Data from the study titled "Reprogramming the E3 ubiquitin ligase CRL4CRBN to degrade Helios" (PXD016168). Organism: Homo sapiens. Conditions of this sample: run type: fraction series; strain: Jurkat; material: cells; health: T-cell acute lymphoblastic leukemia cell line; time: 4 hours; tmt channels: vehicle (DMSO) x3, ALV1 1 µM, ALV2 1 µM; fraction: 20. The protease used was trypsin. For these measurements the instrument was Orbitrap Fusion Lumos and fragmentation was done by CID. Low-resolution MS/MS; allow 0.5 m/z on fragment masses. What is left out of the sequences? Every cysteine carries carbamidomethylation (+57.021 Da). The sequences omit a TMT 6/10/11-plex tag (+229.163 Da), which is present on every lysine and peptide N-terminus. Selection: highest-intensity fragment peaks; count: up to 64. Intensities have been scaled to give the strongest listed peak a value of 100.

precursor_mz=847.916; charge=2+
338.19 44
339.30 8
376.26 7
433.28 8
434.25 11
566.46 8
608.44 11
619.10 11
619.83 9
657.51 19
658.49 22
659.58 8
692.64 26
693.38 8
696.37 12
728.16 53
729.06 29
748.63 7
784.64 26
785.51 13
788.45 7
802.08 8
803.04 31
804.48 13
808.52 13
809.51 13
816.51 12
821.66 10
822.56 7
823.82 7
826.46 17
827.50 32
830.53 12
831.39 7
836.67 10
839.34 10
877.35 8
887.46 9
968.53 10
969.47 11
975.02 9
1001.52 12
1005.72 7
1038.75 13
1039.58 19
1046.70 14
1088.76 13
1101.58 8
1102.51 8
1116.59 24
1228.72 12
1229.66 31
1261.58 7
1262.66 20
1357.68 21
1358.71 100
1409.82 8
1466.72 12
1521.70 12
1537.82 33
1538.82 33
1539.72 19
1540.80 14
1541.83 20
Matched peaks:
338.19  y2
887.46  y6
1101.58  y8
1261.58  y9
434.25  b2
808.52  b5
968.53  b6
1228.72  b8
1357.68  b9
566.46  a3
ID: GFCTLCFIEYR
Assignment confidence: high, 90%
Modifications: only the fixed ones
Chemical formula: C74[13C]4H116N17[15N]O20S2
Bond coverage: 6 of 10
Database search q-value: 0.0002
Species: Homo sapiens